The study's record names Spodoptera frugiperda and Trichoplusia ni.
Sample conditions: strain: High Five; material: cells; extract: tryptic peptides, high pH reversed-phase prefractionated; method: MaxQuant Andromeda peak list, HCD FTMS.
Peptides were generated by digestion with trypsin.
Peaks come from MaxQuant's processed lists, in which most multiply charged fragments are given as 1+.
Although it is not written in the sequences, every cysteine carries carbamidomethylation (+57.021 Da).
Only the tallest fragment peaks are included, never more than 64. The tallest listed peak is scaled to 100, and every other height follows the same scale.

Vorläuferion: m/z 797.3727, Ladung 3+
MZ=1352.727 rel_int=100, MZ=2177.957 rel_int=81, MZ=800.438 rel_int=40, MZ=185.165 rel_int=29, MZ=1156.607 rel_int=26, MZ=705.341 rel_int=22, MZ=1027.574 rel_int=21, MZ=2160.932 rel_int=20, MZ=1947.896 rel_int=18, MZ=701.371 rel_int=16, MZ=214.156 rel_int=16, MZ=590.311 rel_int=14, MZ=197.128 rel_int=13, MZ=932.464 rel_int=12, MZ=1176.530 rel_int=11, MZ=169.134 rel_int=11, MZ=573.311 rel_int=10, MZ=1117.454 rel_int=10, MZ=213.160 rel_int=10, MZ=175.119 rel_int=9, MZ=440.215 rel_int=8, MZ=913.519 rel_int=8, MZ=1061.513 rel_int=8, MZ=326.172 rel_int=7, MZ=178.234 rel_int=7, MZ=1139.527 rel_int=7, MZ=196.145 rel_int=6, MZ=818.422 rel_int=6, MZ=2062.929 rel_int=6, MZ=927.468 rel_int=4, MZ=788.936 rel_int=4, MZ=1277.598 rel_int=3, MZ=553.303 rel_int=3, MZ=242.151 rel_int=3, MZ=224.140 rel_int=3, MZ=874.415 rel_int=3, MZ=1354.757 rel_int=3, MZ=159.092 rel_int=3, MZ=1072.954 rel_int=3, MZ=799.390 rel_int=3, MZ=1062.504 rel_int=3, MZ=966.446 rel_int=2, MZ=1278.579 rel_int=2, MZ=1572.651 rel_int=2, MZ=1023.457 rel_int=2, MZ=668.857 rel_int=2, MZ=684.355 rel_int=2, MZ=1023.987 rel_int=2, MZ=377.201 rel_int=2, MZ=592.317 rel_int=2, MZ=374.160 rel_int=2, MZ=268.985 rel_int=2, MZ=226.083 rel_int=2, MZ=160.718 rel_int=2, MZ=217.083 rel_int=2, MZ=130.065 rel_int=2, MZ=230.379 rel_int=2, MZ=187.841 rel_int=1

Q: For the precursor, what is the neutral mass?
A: Multiplying (m/z − 1.00728) by 3 gives a neutral mass of 2389.096 Da.

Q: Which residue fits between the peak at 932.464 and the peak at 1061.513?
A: That is a gap of 129.049, so it matches glutamate (E) (residue mass 129.043).

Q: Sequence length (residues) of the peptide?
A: It has 20 residues.

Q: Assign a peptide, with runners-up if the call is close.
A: LVDDAERQWTDENIDNVAMR, probability 99%

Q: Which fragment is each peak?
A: 159.092 [imm. W], 175.119 [y1], 185.165 [a2], 213.160 [b2], 217.083 [int(TD)], 377.201 [y3], 590.311 [y5], 705.341 [y6], 799.390 [b7], 818.422 [y7], 874.415 [y14^2], 927.468 [b8], 932.464 [y8], 1023.457 [y17-NH3^2], 1061.513 [y9], 1176.530 [y10], 1277.598 [y11], 1947.896 [y16], 2062.929 [y17], 2160.932 [y18-NH3], 2177.957 [y18]

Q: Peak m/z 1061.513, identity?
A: The signal at m/z 1061.513 is annotated y9: the last 9 residues (ENIDNVAMR), charge 1+.